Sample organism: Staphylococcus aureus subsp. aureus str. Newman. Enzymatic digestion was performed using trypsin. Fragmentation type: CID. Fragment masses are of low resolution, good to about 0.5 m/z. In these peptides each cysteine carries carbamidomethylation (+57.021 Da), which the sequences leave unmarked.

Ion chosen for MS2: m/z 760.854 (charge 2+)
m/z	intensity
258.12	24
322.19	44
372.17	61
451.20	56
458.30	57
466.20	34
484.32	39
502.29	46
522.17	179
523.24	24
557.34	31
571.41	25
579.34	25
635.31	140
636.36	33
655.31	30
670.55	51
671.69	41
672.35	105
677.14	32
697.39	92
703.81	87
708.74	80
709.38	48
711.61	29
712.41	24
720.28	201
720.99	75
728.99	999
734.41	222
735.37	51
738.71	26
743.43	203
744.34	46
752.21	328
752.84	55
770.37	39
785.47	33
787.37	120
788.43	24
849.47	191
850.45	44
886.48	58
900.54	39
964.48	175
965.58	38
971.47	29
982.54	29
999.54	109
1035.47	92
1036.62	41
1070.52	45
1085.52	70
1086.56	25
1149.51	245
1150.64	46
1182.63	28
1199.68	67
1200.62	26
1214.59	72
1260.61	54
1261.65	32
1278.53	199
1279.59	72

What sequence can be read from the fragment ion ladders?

Precursor record: m/z 760.854 | charge 2+ | neutral mass 1519.693 Da.

y ladder, read from the C-terminal end, beginning with water plus a proton (19.018):
y2 322.19: +303.17 = a gap, perhaps F + R, or M(+15.99) + R
y3 451.20: +129.01 = E
y4 522.17: +70.97 = A
y5 635.31: +113.14 = L/I
y6 734.41: +99.10 = V
y7 849.47: +115.06 = D
y8 964.48: +115.01 = D
y9 1035.47: +70.99 = A
y10 1149.51: +114.04 = N
y11 1278.53: +129.02 = E
Last y ion to whole peptide (MH+): 242.17 = a gap, perhaps E + L/I, or K/Q + N

b ions: N-terminus first, starting mass one proton (1.007):
b? 372.17: +371.16 = unidentified residues
b? 557.34: +185.17 = a gap, perhaps A + N, or G + K/Q
b? 672.35: +115.01 = D
b? 787.37: +115.02 = D
b? 886.48: +99.11 = V
b? 999.54: +113.06 = L/I
b? 1070.52: +70.98 = A
b? 1199.68: +129.16 = E
Beyond the last b ion, up to the whole peptide (MH+, less water): 303.01 = a gap, perhaps F + R, or M(+15.99) + R

These steps get as far as {242.17}ENADDVLAE{303.17}, leaving the gaps open. I and L are not distinguished.

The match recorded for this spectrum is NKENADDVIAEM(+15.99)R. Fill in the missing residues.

NK accounts for the 242.17 gap (calc. 242.138).
M(+15.99)R accounts for the 303.17 gap (calc. 303.137).
Its calculated mass is 1519.694 Da, and the precursor gives 1519.693.

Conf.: very high, 99%
Fragment annotation:
y2+: 322.19
b3+: 372.17
y3+: 451.20
a4+: 458.30
y4+: 522.17
y4+ iso1: 523.24
b5+: 557.34
y5+: 635.31
y5+ iso1: 636.36
b6-NH3+: 655.31
b6+: 672.35
y12++: 703.81
y6+: 734.41
y6+ iso1: 735.37
parent-H2O++: 752.21
b7-NH3+: 770.37
b7+: 787.37
b7+ iso1: 788.43
y7+: 849.47
y7+ iso1: 850.45
b8+: 886.48
y8+: 964.48
y8+ iso1: 965.58
a9+: 971.47
b9-NH3+: 982.54
b9+: 999.54
y9+: 1035.47
y9+ iso1: 1036.62
b10+: 1070.52
y10+: 1149.51
y10+ iso1: 1150.64
b11-NH3+: 1182.63
b11+: 1199.68
b11+ iso1: 1200.62
y11-H2O+: 1260.61
y11+: 1278.53
y11+ iso1: 1279.59